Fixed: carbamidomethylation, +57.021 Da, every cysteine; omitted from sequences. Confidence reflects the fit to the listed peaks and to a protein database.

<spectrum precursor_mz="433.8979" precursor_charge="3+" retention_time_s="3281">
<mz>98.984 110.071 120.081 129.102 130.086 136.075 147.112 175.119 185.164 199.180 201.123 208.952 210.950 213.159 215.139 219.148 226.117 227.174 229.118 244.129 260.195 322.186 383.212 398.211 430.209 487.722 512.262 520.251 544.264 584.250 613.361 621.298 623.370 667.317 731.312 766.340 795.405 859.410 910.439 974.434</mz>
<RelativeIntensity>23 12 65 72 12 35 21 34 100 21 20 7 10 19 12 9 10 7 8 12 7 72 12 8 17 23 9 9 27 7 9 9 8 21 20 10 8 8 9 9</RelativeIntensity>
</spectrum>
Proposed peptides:
- VIIDKFM(ox)DFR (99%)
Mods: oxidation on M7
Chemical formula: C60H94N14O16S
Precursor mass error: +2.0 ppm
Bonds covered: 7 of 9
Taxon: Nasonia vitripennis
Measured neutral mass: 1298.672 Da
Peak labels: F immonium at 120.081, y1 at 175.119, a2 at 185.164, internal II-28 at 199.180, internal ID-28 at 201.123, b2 at 213.159, internal II at 227.174, internal ID at 229.118, internal DK at 244.129, y2 at 322.186, y6-64^2+ at 398.211, y6^2+ at 430.209, y7^2+ at 487.722, y8-64^2+ at 512.262, y4-64 at 520.251, y8^2+ at 544.264, y4 at 584.250, y5-64 at 667.317, y5 at 731.312, y6 at 859.410, y7-64 at 910.439, y7 at 974.434

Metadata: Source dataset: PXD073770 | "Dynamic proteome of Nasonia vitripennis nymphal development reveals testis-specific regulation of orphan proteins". Sample species: Nasonia vitripennis. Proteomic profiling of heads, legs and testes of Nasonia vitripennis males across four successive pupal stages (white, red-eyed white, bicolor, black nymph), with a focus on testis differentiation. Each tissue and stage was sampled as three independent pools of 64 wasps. Peptides were generated by digestion with trypsin. Instrument used: Q Exactive HF.